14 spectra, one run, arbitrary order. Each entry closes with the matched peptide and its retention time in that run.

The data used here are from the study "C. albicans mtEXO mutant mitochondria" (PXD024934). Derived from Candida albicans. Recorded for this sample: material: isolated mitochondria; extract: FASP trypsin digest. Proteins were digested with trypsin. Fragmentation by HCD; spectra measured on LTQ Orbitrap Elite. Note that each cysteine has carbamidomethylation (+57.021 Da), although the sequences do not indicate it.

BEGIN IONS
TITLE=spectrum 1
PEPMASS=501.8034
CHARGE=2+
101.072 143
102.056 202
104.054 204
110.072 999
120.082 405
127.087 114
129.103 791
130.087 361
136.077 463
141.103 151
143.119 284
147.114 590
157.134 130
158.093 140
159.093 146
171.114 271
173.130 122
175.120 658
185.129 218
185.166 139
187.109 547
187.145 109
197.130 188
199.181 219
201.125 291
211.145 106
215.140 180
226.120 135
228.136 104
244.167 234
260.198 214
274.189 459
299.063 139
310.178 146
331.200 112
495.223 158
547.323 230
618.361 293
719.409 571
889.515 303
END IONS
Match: IGITASALTR
Estimated probability: 99%
Peak annotations:
| m/z | ion |
|---|---|
| 143.119 | a2 |
| 158.093 | y1-NH3 |
| 171.114 | b2 |
| 175.120 | y1 |
| 547.323 | y5 |
| 618.361 | y6 |
| 719.409 | y7 |
| 889.515 | y9 |
tR = 65.9 min

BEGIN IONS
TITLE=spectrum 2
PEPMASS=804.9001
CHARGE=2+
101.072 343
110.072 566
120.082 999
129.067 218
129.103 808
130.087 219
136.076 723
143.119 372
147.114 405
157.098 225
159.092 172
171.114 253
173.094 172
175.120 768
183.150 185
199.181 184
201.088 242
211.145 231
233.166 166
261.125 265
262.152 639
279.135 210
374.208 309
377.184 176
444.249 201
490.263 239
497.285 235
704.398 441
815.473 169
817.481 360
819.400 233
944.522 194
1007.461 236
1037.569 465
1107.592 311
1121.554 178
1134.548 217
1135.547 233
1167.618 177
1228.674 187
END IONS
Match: EAAGNEGYITILDSR
Estimated probability: 99%
Peak annotations:
| m/z | ion |
|---|---|
| 136.076 | Y immonium |
| 173.094 | a2 |
| 175.120 | y1 |
| 201.088 | b2 |
| 262.152 | y2 |
| 377.184 | y3 |
| 490.263 | y4 |
| 704.398 | y6 |
| 817.481 | y7 |
| 1037.569 | y9 |
tR = 95.1 min

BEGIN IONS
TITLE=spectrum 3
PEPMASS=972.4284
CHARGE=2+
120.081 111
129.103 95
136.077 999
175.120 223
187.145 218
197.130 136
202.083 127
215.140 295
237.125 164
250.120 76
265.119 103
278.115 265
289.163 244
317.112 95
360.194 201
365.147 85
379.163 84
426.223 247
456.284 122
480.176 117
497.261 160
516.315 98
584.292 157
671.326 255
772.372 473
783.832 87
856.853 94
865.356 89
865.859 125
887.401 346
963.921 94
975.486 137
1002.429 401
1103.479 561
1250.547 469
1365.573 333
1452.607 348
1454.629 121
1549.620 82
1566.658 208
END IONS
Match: LTYNSDFTDDTSSAHNR
Estimated probability: 99%
Peak annotations:
| m/z | ion |
|---|---|
| 120.081 | F immonium |
| 136.077 | Y immonium |
| 175.120 | y1 |
| 187.145 | a2 |
| 197.130 | b2-H2O |
| 202.083 | internal NS |
| 215.140 | b2 |
| 237.125 | internal TY-CO |
| 250.120 | internal YN-CO |
| 265.119 | internal TY |
| 278.115 | internal YN |
| 289.163 | y2 |
| 317.112 | internal NSD |
| 360.194 | b3-H2O |
| 365.147 | internal YNS |
| 379.163 | internal TYN |
| 426.223 | y3 |
| 480.176 | internal YNSD |
| 497.261 | y4 |
| 584.292 | y5 |
| 671.326 | y6 |
| 772.372 | y7 |
| 783.832 | y14^2 |
| 856.853 | y15-NH3^2 |
| 865.356 | y15^2 |
| 865.859 | y15^2 isotope |
| 887.401 | y8 |
| 963.921 | prec-NH3^2 |
| 1002.429 | y9 |
| 1103.479 | y10 |
| 1250.547 | y11 |
| 1365.573 | y12 |
| 1452.607 | y13 |
| 1549.620 | y14-NH3 |
| 1566.658 | y14 |
tR = 51.7 min

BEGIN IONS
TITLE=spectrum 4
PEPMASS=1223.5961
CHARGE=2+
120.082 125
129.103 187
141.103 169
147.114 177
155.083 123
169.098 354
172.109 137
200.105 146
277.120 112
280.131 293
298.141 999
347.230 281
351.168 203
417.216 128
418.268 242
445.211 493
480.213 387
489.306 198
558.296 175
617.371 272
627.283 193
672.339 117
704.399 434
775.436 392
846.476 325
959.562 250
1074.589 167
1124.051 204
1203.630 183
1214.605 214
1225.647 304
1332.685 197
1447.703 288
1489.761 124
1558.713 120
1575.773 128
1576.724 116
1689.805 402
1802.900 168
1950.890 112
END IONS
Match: QAPAEFLNQDEEDLAASGAAASLK
Estimated probability: 99%
Peak annotations:
| m/z | ion |
|---|---|
| 120.082 | F immonium |
| 129.103 | y1-H2O |
| 141.103 | internal AP-CO |
| 147.114 | y1 |
| 169.098 | internal AP |
| 172.109 | a2 |
| 200.105 | b2 |
| 277.120 | internal EF |
| 280.131 | b3-NH3 |
| 298.141 | internal PAE |
| 347.230 | y3 |
| 351.168 | b4-NH3 |
| 418.268 | y4 |
| 445.211 | internal PAEF |
| 480.213 | b5-NH3 |
| 489.306 | y5 |
| 558.296 | internal PAEFL |
| 617.371 | y7 |
| 627.283 | b6-NH3 |
| 672.339 | internal PAEFLN |
| 704.399 | y8 |
| 775.436 | y9 |
| 846.476 | y10 |
| 959.562 | y11 |
| 1074.589 | y12 |
| 1124.051 | y22^2 |
| 1203.630 | y13 |
| 1214.605 | prec-H2O^2 |
| 1332.685 | y14 |
| 1447.703 | y15 |
| 1575.773 | y16 |
| 1689.805 | y17 |
| 1802.900 | y18 |
tR = 115.1 min

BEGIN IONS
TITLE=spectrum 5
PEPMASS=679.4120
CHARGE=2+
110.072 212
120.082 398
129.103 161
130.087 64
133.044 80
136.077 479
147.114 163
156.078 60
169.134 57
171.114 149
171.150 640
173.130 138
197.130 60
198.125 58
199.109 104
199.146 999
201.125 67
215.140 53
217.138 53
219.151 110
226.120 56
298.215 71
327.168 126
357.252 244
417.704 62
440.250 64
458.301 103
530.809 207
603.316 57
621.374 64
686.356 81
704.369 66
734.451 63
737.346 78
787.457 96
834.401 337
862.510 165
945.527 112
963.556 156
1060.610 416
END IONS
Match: VVVPTGALYTPLK
Estimated probability: 99%
Peak annotations:
| m/z | ion |
|---|---|
| 129.103 | y1-H2O |
| 130.087 | y1-NH3 |
| 136.077 | Y immonium |
| 147.114 | y1 |
| 169.134 | internal VP-CO |
| 171.114 | internal PT-CO |
| 171.150 | a2 |
| 197.130 | internal VP |
| 199.109 | internal PT |
| 199.146 | b2 |
| 298.215 | b3 |
| 327.168 | internal PTGA |
| 357.252 | y3 |
| 458.301 | y4 |
| 530.809 | y10^2 |
| 603.316 | internal PTGALY |
| 734.451 | y6 |
| 862.510 | y8 |
| 963.556 | y9 |
| 1060.610 | y10 |
tR = 95.4 min

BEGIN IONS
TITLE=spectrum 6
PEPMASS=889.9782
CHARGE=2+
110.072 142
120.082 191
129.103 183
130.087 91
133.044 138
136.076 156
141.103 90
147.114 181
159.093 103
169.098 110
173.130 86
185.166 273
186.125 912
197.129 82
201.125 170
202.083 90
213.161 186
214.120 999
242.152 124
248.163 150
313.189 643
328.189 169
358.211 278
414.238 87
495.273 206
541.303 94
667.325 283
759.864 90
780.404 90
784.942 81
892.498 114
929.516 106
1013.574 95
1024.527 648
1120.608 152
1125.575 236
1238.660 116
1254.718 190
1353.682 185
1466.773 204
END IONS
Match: NVVLDLTPFLGDHPGGK
Estimated probability: 99%
Peak annotations:
| m/z | ion |
|---|---|
| 110.072 | H immonium |
| 120.082 | F immonium |
| 129.103 | y1-H2O |
| 130.087 | y1-NH3 |
| 147.114 | y1 |
| 185.166 | internal VL-CO |
| 186.125 | a2 |
| 213.161 | internal VL |
| 214.120 | b2 |
| 313.189 | b3 |
| 328.189 | internal VLD |
| 358.211 | y4 |
| 495.273 | y5 |
| 541.303 | b5 |
| 667.325 | y7 |
| 780.404 | y8 |
| 1024.527 | y10 |
| 1125.575 | y11 |
| 1238.660 | y12 |
| 1353.682 | y13 |
| 1466.773 | y14 |
tR = 125.4 min

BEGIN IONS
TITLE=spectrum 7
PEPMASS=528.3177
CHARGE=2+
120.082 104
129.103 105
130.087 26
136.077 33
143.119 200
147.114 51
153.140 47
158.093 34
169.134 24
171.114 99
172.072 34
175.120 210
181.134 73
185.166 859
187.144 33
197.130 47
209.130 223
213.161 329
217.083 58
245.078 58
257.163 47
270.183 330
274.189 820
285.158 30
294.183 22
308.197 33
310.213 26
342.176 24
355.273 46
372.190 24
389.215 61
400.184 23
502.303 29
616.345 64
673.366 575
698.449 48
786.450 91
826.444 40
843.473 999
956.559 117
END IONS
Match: VLGIGNIDVR
Estimated probability: 99%
Peak annotations:
| m/z | ion |
|---|---|
| 143.119 | internal LG-CO |
| 158.093 | y1-NH3 |
| 171.114 | internal LG |
| 172.072 | internal GN |
| 175.120 | y1 |
| 185.166 | a2 |
| 213.161 | b2 |
| 257.163 | y2-NH3 |
| 270.183 | b3 |
| 274.189 | y2 |
| 285.158 | internal IGN |
| 372.190 | y3-NH3 |
| 389.215 | y3 |
| 400.184 | internal GNID |
| 502.303 | y4 |
| 616.345 | y5 |
| 673.366 | y6 |
| 786.450 | y7 |
| 826.444 | y8-NH3 |
| 843.473 | y8 |
| 956.559 | y9 |
tR = 89.1 min

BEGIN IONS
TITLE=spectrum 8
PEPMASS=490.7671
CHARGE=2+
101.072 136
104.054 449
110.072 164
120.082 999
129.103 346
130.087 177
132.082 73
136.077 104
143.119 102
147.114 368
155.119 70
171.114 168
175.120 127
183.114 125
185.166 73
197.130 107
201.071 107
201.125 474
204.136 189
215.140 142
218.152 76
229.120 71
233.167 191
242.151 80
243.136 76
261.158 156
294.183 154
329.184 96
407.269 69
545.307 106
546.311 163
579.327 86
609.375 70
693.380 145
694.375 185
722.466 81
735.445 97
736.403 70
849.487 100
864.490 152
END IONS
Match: MNSIQLFK
Estimated probability: 99%
Peak annotations:
| m/z | ion |
|---|---|
| 101.072 | Q immonium |
| 104.054 | M immonium |
| 120.082 | F immonium |
| 129.103 | y1-H2O |
| 130.087 | y1-NH3 |
| 147.114 | y1 |
| 294.183 | y2 |
| 329.184 | internal SIQ |
| 407.269 | y3 |
| 735.445 | y6 |
| 849.487 | y7 |
tR = 78.8 min

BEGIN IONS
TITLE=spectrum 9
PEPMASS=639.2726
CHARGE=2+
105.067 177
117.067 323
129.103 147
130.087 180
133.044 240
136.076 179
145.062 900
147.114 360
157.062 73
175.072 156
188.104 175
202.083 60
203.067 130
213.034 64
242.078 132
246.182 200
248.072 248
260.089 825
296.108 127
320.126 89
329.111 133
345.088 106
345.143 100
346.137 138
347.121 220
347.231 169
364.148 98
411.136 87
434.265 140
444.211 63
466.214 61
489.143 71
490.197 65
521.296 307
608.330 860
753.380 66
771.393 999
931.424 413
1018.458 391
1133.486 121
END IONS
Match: SGDSCYSSSTVK
Estimated probability: 99%
Peak annotations:
| m/z | ion |
|---|---|
| 117.067 | a2 |
| 129.103 | y1-H2O |
| 130.087 | y1-NH3 |
| 133.044 | C(cam) immonium |
| 136.076 | Y immonium |
| 145.062 | b2 |
| 147.114 | y1 |
| 157.062 | internal SS-H2O |
| 175.072 | internal SS |
| 203.067 | internal DS |
| 242.078 | b3-H2O |
| 246.182 | y2 |
| 248.072 | internal SC |
| 260.089 | b3 |
| 329.111 | b4-H2O |
| 347.121 | b4 |
| 347.231 | y3 |
| 411.136 | internal SCY |
| 434.265 | y4 |
| 466.214 | y8^2 |
| 489.143 | b5-H2O |
| 521.296 | y5 |
| 608.330 | y6 |
| 753.380 | y7-H2O |
| 771.393 | y7 |
| 931.424 | y8 |
| 1018.458 | y9 |
| 1133.486 | y10 |
tR = 23.3 min

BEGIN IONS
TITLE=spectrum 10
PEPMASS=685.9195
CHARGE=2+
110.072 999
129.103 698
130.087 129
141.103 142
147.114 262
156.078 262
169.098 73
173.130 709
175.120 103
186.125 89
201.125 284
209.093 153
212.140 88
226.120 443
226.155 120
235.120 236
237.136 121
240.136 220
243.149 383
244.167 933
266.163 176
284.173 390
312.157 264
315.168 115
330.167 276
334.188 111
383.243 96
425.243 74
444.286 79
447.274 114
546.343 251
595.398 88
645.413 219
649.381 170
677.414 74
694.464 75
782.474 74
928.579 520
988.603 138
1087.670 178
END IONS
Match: SINKPHVLVVHK
Estimated probability: 99%
Peak annotations:
| m/z | ion |
|---|---|
| 110.072 | H immonium |
| 129.103 | y1-H2O |
| 130.087 | y1-NH3 |
| 147.114 | y1 |
| 173.130 | a2 |
| 201.125 | b2 |
| 226.155 | internal KP |
| 235.120 | internal PH |
| 237.136 | internal HV |
| 243.149 | internal NK |
| 266.163 | y2-H2O |
| 284.173 | y2 |
| 315.168 | b3 |
| 334.188 | internal PHV |
| 383.243 | y3 |
| 447.274 | internal PHVL |
| 546.343 | internal PHVLV |
| 595.398 | y5 |
| 645.413 | internal PHVLVV |
| 677.414 | prec-NH3^2 |
| 694.464 | y6 |
| 928.579 | y8 |
| 988.603 | b9 |
| 1087.670 | b10 |
tR = 31.4 min

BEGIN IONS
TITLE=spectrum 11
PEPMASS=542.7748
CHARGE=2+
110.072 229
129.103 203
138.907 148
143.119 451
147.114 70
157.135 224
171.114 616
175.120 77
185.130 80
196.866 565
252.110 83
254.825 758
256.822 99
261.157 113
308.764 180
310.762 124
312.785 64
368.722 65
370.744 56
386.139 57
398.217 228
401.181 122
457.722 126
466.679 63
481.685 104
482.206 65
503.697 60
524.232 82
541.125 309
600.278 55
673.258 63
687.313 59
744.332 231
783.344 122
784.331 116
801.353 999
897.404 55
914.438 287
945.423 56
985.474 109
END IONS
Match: VAIGGSSDHNK
Estimated probability: 99%
Peak annotations:
| m/z | ion |
|---|---|
| 110.072 | H immonium |
| 129.103 | y1-H2O |
| 143.119 | a2 |
| 147.114 | y1 |
| 157.135 | internal AI-CO |
| 171.114 | b2 |
| 185.130 | internal AI |
| 252.110 | internal HN |
| 261.157 | y2 |
| 398.217 | y3 |
| 401.181 | y8^2 |
| 457.722 | y9^2 |
| 600.278 | y5 |
| 687.313 | y6 |
| 744.332 | y7 |
| 783.344 | y8-H2O |
| 784.331 | y8-NH3 |
| 801.353 | y8 |
| 897.404 | y9-NH3 |
| 914.438 | y9 |
| 985.474 | y10 |
tR = 19.1 min

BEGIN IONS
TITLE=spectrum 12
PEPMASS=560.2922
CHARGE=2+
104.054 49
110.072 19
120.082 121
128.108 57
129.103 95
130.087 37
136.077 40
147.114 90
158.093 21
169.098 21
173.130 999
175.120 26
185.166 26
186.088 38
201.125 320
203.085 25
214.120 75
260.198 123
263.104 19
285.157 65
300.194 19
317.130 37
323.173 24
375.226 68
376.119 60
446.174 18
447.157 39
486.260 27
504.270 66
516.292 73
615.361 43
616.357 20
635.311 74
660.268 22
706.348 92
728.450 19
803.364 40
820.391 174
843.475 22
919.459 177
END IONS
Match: SIVNAMEDLK
Estimated probability: 99%
Peak annotations:
| m/z | ion |
|---|---|
| 104.054 | M immonium |
| 129.103 | y1-H2O |
| 130.087 | y1-NH3 |
| 147.114 | y1 |
| 158.093 | internal NA-CO |
| 173.130 | a2 |
| 186.088 | internal NA |
| 201.125 | b2 |
| 203.085 | internal AM |
| 214.120 | internal VN |
| 260.198 | y2 |
| 285.157 | internal VNA |
| 300.194 | b3 |
| 317.130 | internal NAM |
| 375.226 | y3 |
| 376.119 | internal MED |
| 446.174 | internal NAME |
| 447.157 | internal AMED |
| 486.260 | y4-H2O |
| 504.270 | y4 |
| 635.311 | y5 |
| 706.348 | y6 |
| 803.364 | y7-NH3 |
| 820.391 | y7 |
| 919.459 | y8 |
Probable co-eluting peptide: GAFDLVGVANR (2+), giving y1 175.120, y5 516.292, y6 615.361, y7 728.450, y8 843.475
tR = 87.5 min

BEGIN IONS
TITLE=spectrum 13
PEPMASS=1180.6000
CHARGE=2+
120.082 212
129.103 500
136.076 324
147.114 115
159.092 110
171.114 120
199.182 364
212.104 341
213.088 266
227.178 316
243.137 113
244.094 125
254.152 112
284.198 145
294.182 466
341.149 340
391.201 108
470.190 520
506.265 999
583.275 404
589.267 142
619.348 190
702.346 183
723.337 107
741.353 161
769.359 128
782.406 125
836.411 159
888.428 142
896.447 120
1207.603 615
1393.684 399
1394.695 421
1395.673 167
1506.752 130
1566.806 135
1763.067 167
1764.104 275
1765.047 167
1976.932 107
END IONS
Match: ILGTPNEEIWPDVNYLPDFK
Estimated probability: 99%
Peak annotations:
| m/z | ion |
|---|---|
| 120.082 | F immonium |
| 129.103 | y1-H2O |
| 136.076 | Y immonium |
| 147.114 | y1 |
| 159.092 | W immonium |
| 171.114 | internal LG |
| 199.182 | a2 |
| 212.104 | internal PN |
| 213.088 | internal PD |
| 227.178 | b2 |
| 243.137 | internal EI |
| 244.094 | internal NE |
| 284.198 | b3 |
| 294.182 | y2 |
| 341.149 | internal PNE |
| 391.201 | y3-H2O |
| 470.190 | internal PNEE |
| 506.265 | y4 |
| 583.275 | internal PNEEI |
| 589.267 | internal PDVNY |
| 619.348 | y5 |
| 702.346 | internal PDVNYL |
| 769.359 | internal PNEEIW |
| 782.406 | y6 |
| 836.411 | b8-H2O |
| 896.447 | y7 |
| 1207.603 | y10 |
| 1393.684 | y11 |
| 1394.695 | y11 isotope |
| 1506.752 | y12 |
tR = 152.6 min

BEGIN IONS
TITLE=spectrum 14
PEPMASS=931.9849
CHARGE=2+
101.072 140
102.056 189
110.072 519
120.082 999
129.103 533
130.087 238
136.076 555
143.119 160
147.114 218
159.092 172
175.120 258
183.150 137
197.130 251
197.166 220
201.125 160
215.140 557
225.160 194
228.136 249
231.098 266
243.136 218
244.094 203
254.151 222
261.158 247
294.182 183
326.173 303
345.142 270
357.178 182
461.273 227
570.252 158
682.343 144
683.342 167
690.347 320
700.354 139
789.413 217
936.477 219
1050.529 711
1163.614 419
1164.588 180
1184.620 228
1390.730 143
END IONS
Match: ELTENLINFVNDSINK
Estimated probability: 99%
Peak annotations:
| m/z | ion |
|---|---|
| 102.056 | a1 |
| 120.082 | F immonium |
| 129.103 | y1-H2O |
| 130.087 | y1-NH3 |
| 147.114 | y1 |
| 201.125 | internal SI |
| 215.140 | a2 |
| 228.136 | internal NL |
| 231.098 | internal TE |
| 243.136 | b2 |
| 244.094 | internal EN |
| 261.158 | y2 |
| 326.173 | b3-H2O |
| 345.142 | internal TEN |
| 357.178 | internal ENL |
| 461.273 | y4 |
| 682.343 | b6-H2O |
| 690.347 | y6 |
| 700.354 | b6 |
| 789.413 | y7 |
| 936.477 | y8 |
| 1050.529 | y9 |
| 1163.614 | y10 |
| 1390.730 | y12 |
tR = 148.6 min